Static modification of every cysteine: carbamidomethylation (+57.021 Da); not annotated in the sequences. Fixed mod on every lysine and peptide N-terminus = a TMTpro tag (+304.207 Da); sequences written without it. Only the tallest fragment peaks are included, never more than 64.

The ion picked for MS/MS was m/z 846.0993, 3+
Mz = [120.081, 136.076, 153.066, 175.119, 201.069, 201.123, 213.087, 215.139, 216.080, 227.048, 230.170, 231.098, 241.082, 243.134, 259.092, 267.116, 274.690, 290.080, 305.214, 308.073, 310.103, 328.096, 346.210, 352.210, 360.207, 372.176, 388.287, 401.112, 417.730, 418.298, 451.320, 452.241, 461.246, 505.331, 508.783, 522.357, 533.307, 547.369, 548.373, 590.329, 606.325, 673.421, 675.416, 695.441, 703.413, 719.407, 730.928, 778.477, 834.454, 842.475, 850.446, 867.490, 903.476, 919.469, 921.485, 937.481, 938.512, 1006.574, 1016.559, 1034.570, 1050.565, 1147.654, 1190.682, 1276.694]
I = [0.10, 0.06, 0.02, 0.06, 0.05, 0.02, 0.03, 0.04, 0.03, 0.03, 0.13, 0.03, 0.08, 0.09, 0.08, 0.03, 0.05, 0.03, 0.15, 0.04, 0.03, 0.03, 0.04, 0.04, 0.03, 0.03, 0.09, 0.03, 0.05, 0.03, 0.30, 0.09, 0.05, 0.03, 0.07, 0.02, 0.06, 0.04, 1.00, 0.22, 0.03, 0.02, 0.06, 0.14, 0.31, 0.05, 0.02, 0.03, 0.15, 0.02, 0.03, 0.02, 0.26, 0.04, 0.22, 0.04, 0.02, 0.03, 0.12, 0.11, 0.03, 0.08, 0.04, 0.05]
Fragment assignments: y1 451.320, y2 548.373, y2(2+) 274.690, y3 695.441, y4 842.475, b2 533.307, b3 590.329, b4 703.413, b5 834.454, b6 921.485, b7 1034.570, b8 1147.654, b9 1276.694, y4-CH4SO 778.477, y5-CH4SO 938.512, b6-H2O 903.476, b7-H2O 1016.559, a4 675.416, a7 1006.574, SI internal 201.123, LE-CO internal 215.139, EE-CO internal 231.098, EE-H2O internal 241.082, LE internal 243.134, EE internal 259.092, EC internal 290.080, CM[Oxidation] internal 308.073, LEE internal 372.176, imm F 120.081, tag ion 305.214
Call: PMGIMSILEEECM[Oxidation]FPK [0.99]
Mods: oxidation on M13
Calculated mass: 2535.2742 Da
Error: +0.7 ppm
Share of listed intensity explained: 73%
Measured neutral mass: 2535.276 Da
Residues the ladder does not order: P1-M2, E10-C12

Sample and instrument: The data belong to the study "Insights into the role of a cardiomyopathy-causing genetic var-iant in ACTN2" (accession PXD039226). Taxonomy: Mus musculus. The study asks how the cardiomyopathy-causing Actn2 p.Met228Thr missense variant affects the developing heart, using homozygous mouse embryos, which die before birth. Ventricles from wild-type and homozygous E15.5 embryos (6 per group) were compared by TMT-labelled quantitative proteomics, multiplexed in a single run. Experimental condition: strain: C57BL/6J; material: embryonic heart ventricle; time: embryonic day 15.5; multiplexed genotypes: wild type and homozygous Actn2 p.Met228Thr (6 each). The proteins had been digested by trypsin. Spectra from Q Exactive HF.